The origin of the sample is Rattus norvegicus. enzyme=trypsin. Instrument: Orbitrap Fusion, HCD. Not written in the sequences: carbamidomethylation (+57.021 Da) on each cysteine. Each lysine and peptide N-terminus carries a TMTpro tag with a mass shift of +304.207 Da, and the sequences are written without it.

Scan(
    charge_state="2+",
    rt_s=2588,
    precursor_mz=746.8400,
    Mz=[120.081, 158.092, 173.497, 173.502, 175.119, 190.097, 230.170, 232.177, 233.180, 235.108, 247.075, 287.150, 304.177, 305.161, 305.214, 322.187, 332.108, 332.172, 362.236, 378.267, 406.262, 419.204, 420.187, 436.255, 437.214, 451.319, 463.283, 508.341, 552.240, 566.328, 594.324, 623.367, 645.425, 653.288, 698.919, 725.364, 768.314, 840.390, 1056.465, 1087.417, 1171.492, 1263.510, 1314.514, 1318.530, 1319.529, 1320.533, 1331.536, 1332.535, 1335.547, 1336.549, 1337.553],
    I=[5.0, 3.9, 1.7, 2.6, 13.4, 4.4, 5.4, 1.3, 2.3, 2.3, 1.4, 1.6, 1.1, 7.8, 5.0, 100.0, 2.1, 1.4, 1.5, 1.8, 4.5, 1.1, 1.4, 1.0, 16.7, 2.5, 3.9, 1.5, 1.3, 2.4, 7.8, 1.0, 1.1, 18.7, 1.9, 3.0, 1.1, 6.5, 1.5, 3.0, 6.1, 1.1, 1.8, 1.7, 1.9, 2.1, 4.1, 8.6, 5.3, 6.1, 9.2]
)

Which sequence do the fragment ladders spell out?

The precursor ion at m/z 746.8400 carries charge 2+, so its neutral mass is 1491.665 Da.

With water plus a proton (19.018) as the starting point, the y ladder from the C-terminus reads:
y1 175.119: +156.101 = R
y2 322.187: +147.068 = F
y3 437.214: +115.027 = D
y4 552.240: +115.026 = D
y5 653.288: +101.048 = T
y6 768.314: +115.026 = D
y 1087.417: +319.103 = an open gap
Gap between the last y ion and the whole peptide (MH+): 405.26 = T with the terminal +304.21

For the b series, read from the N-terminus and start from a proton (1.007):
b1 406.262: +405.255 = T with the terminal +304.21
b2 463.283: +57.021 = G
b3 594.324: +131.041 = M
b4 725.364: +131.040 = M
b5 840.390: +115.026 = D
b7 1056.465: +216.075 = a gap that fits D + T, or E + S (order open)
b8 1171.492: +115.027 = D
The gap from the last b ion to the whole peptide (MH+, less water) is 303.17, which corresponds to a gap that fits F + R (order open)

The sequence assigned to this spectrum is TGMMDTDDFR, and its computed mass is 1491.666 Da.

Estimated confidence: 0.99
Matched peaks:
- 120.081: F immonium
- 158.092: y(1)-NH3
- 175.119: y(1)
- 247.075: internal-MD
- 304.177: y(2)-H2O
- 305.161: y(2)-NH3
- 305.214: tag ion
- 322.187: y(2)
- 332.108: internal-DTD
- 378.267: a(1)
- 406.262: b(1)
- 419.204: y(3)-H2O
- 420.187: y(3)-NH3
- 437.214: y(3)
- 463.283: b(2)
- 552.240: y(4)
- 566.328: a(3)
- 594.324: b(3)
- 653.288: y(5)
- 725.364: b(4)
- 768.314: y(6)
- 840.390: b(5)
- 1056.465: b(7)
- 1087.417: y(9)
- 1171.492: b(8)